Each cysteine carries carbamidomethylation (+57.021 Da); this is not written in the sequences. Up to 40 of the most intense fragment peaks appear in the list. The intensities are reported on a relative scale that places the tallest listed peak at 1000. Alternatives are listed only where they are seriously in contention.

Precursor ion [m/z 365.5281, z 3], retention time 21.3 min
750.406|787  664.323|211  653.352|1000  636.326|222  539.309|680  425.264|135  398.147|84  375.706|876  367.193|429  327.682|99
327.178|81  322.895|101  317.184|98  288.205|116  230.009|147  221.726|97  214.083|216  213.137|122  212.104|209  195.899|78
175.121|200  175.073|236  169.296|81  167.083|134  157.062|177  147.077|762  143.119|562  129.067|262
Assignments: y1 +R (175.121), y2 +I (288.205), y3 +H (425.264), y3++ (213.137), y5 +GG (539.309), y6 +N (653.352), y6++ (327.178), y7 +P (750.406), y7++ (375.706), b2 +SS (175.073), y6-NH3 (636.326), y7-NH3++ (367.193), b2-H2O (157.062), b3-H2O (214.083), a2 (147.077), int(PN) (212.104)
Best hit: SSGIPNGGHIR
Confidence: 0.99
Modifications: none
Molecular formula: C45H75N17O15
Monoisotopic mass: 1093.5629 Da
Precursor error: -0.4 ppm
Intensity explained: 76%
Termini: one end was not made by the enzyme
Order not fixed by the main ion series: G3-I4

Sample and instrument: Proteins were cut into peptides with trypsin. Data were collected with HCD fragmentation on Orbitrap Exploris 480.